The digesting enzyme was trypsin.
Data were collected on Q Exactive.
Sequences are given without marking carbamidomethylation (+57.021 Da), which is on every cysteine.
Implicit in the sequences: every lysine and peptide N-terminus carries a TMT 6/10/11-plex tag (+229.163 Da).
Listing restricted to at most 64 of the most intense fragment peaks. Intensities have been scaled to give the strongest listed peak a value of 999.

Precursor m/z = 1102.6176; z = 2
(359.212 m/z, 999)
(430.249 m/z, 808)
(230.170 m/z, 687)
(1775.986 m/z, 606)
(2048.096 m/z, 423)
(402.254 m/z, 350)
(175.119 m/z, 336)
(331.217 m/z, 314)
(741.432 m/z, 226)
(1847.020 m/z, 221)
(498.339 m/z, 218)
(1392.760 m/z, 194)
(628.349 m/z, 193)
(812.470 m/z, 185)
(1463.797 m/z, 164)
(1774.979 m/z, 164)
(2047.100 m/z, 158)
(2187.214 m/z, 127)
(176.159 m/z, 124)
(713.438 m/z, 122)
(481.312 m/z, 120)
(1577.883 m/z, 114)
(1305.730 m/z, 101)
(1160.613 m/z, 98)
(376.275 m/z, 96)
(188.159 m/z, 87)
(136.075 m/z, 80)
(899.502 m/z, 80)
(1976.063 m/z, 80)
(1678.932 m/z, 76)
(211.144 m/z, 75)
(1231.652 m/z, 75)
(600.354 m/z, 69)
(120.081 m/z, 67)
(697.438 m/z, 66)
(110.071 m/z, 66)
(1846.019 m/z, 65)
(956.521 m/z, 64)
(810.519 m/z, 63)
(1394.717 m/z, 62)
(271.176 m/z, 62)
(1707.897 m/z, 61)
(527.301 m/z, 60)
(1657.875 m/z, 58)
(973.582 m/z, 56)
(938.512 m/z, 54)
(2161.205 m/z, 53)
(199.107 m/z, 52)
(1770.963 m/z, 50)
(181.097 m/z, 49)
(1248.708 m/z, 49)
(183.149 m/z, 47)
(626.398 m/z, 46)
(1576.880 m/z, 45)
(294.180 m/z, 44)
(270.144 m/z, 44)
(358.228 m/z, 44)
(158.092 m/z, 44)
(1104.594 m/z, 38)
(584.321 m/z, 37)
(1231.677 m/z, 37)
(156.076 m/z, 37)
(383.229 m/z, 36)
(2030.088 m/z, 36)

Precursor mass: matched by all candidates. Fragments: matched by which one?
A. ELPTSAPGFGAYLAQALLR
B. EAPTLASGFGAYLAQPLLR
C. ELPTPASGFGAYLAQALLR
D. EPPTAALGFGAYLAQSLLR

Answer: B
Matched b and y ions: 4 for A, 24 for B, 4 for C and 4 for D.

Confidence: 99%
Peaks accounted for:
359.21: b1
430.25: b2
230.17: tag ion
402.25: a2
175.12: y1
331.22: a1
741.43: b5
498.34: y4
1392.76: y13
628.35: b4
812.47: b6
1463.80: y14
1774.98: y17
713.44: a5
481.31: y4-NH3
1305.73: y12
1160.61: b10
136.08: imm(Y)
899.50: b7
211.14: internal PL
1231.65: b11
600.35: a4
120.08: imm(F)
697.44: y6
1846.02: y18
956.52: b8
810.52: y7
1394.72: b12
271.18: y2-NH3
527.30: b3
973.58: y8
938.51: b8-H2O
199.11: internal PT
181.10: internal PT-H2O
1248.71: y11
183.15: internal PL-CO
626.40: y5
1576.88: y15
270.14: internal APT
158.09: y1-NH3
1231.68: y11-NH3
383.23: internal APTL